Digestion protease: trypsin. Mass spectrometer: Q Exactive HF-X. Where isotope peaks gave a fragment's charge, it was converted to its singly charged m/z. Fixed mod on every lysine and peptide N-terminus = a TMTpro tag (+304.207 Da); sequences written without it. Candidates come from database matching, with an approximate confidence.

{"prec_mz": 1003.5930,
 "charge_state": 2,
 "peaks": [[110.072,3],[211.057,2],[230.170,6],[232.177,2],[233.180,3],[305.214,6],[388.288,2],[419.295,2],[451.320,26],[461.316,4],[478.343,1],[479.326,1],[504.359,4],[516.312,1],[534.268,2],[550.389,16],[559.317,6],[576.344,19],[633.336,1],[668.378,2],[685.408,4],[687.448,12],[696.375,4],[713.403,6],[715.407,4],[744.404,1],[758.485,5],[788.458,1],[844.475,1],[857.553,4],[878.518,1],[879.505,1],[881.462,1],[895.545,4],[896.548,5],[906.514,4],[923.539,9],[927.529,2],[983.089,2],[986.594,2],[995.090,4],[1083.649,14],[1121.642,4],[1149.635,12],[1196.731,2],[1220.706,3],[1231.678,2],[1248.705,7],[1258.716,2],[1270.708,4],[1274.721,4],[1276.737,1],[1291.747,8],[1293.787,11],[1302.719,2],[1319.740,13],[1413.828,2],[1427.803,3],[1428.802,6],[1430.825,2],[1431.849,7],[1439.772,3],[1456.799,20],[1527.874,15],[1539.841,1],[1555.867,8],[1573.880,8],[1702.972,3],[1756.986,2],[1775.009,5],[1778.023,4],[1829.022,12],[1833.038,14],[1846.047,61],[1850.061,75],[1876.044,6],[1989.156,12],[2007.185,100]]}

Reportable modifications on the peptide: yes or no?
No reportable modification.

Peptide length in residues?
12 residues.

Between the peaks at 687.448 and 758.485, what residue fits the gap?
The observed gap, 71.037, agrees with the residue mass of alanine (A), 71.037.

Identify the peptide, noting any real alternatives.
RDHPLPEVAHVK 0.99

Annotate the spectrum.
y1 at 451.320 | y2 at 550.389 | y3 at 687.448 | y4 at 758.485 | y5 at 857.553 | y6 at 986.594 | y7 at 1083.649 | y8 at 1196.731 | y9 at 1293.787 | b1 at 461.316 | b2 at 576.344 | b3 at 713.403 | b5 at 923.539 | b7 at 1149.635 | b8 at 1248.705 | b9 at 1319.740 | b10 at 1456.799 | b11 at 1555.867 | y10-17 at 1413.828 | y11-18 at 1527.874 | b2-17 at 559.317 | b3-17 at 696.375 | b5-17 at 906.514 | b8-17 at 1231.678 | b9-17 at 1302.719 | b10-17 at 1439.772 | a3 at 685.408 | a5 at 895.545 | a7 at 1121.642 | a8 at 1220.706 | a9 at 1291.747 | a10 at 1428.802 | parent-17^2 at 995.090 | int(PEVAH) at 534.268 | int(PEVAHV) at 633.336 | immonium H at 110.072 | intact tag at 305.214

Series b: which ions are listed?
b1, b2, b3, b5, b7, b8, b9, b10 and b11.

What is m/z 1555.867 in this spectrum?
That's b11 at m/z 1555.867, in other words the first 11 residues (RDHPLPEVAHV), charge 1+.